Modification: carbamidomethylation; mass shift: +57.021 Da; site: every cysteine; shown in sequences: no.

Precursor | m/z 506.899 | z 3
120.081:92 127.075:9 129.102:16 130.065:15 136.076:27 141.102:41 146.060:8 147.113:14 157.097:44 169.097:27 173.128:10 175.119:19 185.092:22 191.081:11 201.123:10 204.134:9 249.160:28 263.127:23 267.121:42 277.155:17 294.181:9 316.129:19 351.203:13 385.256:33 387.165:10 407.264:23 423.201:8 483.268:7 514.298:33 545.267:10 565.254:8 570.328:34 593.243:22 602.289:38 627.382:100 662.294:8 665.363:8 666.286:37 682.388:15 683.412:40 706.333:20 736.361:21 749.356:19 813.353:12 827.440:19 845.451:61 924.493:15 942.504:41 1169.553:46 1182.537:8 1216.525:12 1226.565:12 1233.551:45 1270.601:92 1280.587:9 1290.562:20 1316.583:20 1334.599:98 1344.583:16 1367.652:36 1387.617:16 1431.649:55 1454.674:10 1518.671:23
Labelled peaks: 175.12 [y1]; 423.20 [y3]; 666.29 [y6]; 813.35 [y7]; 1233.55 [y11]; 1334.60 [y12]; 1431.65 [y13]; 185.09 [b2]; 706.33 [b7]; 1344.58 [b13]; 545.27 [y5-CH4SO]; 602.29 [y6-CH4SO]; 749.36 [y7-CH4SO]; 1169.55 [y11-CH4SO]; 1216.53 [y11-NH3]; 1270.60 [y12-CH4SO]; 1316.58 [y12-H2O]; 1367.65 [y13-CH4SO]; 157.10 [a2]; 120.08 [immonium F]
Sequence: SPTGEVIFGGETM(+15.99)R + a sodium ion in place of a proton (+21.982 Da) (site open)
Probability correct: 90%
Precursor neutral mass: 1517.675 Da

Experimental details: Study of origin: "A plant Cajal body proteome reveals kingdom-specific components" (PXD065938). The origin of the sample is Nicotiana benthamiana. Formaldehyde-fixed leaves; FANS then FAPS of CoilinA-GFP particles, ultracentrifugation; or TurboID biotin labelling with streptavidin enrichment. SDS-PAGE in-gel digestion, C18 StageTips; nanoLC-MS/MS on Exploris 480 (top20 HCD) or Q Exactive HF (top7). Experimental condition: material: leaf nuclear fractions and isolated Cajal bodies; extract: fluorescence-activated sorted nuclei and particles, crosslink reversed; method: label-free, Orbitrap Exploris 480, top20 HCD; pooled peak list. Digestion: trypsin. The software merged each recognised isotope cluster into one peak at charge 1.